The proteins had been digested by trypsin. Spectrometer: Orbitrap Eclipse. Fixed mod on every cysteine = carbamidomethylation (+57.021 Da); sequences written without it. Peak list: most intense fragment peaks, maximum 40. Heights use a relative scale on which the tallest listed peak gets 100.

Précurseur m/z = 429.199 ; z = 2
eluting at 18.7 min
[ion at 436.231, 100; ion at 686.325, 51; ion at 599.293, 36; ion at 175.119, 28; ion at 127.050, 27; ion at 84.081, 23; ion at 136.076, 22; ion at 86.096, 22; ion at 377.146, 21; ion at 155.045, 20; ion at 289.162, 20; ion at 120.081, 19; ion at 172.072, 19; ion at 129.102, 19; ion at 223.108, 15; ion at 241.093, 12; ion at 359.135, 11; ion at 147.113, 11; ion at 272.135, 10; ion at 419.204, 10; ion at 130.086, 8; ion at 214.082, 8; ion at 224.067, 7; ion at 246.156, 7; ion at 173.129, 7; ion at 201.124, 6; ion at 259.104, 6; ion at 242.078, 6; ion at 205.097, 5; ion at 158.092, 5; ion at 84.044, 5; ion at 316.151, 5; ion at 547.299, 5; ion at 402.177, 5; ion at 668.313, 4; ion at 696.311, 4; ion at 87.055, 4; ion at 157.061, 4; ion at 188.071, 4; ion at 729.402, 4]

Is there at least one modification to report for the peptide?
No, nothing to report.

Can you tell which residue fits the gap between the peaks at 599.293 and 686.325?
The distance between the peaks is 87.032, which fits the residue mass of serine (S), 87.032.

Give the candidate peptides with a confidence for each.
GNSYFNR (99%)

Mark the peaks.
87.055 imm(N)
120.081 imm(F)
136.076 imm(Y)
155.045 b2-NH3
158.092 y1-NH3
172.072 b2
175.119 y1
241.093 b3-H2O
242.078 b3-NH3
259.104 b3
272.135 y2-NH3
289.162 y2
419.204 y3-NH3
436.231 y3
599.293 y4
668.313 y5-H2O
686.325 y5